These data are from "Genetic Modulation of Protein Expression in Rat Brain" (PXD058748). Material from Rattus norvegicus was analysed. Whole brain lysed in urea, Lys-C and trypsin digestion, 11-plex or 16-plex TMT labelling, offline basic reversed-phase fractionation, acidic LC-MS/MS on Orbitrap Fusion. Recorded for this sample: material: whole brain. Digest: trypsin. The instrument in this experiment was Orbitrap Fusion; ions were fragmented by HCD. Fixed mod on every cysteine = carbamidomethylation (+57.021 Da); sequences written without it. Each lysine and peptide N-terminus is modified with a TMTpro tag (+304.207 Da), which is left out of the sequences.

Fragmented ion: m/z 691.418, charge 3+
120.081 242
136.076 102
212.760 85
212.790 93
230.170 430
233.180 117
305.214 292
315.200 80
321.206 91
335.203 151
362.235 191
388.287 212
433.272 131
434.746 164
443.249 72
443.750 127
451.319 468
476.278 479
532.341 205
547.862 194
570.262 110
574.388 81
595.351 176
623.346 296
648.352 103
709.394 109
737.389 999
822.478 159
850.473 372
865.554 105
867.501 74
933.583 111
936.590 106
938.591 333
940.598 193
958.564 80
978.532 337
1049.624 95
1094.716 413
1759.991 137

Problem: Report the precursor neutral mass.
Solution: The value is 2071.232 Da, the product of (m/z − 1.00728) and 3.

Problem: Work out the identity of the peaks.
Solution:
m/z 120.081: imm F
m/z 305.214: intact tag
m/z 362.235: b1
m/z 451.319: y1
m/z 476.278: b2
m/z 547.862: y4++
m/z 595.351: a3
m/z 623.346: b3
m/z 709.394: a4
m/z 737.389: b4
m/z 822.478: a5
m/z 850.473: b5
m/z 978.532: b6
m/z 1094.716: y4

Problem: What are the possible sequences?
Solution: GNFNIQPNKK
Probability: 99%
Close rivals: -